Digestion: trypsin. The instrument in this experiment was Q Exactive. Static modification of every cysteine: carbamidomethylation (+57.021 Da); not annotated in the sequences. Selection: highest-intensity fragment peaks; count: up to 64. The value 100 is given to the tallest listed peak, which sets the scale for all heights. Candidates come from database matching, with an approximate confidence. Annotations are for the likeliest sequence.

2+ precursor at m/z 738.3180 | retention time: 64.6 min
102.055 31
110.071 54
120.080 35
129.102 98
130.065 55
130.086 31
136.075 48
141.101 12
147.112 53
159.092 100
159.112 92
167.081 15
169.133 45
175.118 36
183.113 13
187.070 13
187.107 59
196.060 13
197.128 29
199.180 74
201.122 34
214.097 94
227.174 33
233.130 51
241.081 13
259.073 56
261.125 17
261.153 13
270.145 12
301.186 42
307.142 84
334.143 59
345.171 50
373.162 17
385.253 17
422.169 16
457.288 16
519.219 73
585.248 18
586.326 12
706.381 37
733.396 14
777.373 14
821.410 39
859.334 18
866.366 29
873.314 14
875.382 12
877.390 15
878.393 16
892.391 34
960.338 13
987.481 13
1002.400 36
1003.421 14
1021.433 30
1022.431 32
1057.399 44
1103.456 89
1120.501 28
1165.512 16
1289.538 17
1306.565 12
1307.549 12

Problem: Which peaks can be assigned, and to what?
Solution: [(110.07, "immonium H"), (129.10, "y1-H2O"), (130.09, "y1-NH3"), (147.11, "y1"), (159.09, "immonium W"), (307.14, "y2"), (345.17, "a2"), (373.16, "b2"), (422.17, "y3"), (519.22, "y4"), (585.25, "b10²⁺"), (1002.40, "y9"), (1103.46, "y10"), (1289.54, "y11")]

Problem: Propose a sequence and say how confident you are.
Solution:
- WWTSGAMHPDCK [0.90]

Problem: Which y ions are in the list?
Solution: y1, y2, y3, y4, y9, y10 and y11.

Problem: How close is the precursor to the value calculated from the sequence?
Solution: The calculated m/z equals 738.3134; accordingly, the error equals +6.3 ppm.

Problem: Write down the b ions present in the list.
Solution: b2 and b10.

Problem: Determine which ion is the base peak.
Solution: m/z 159.092 is due to immonium W, that is, the immonium ion of tryptophan.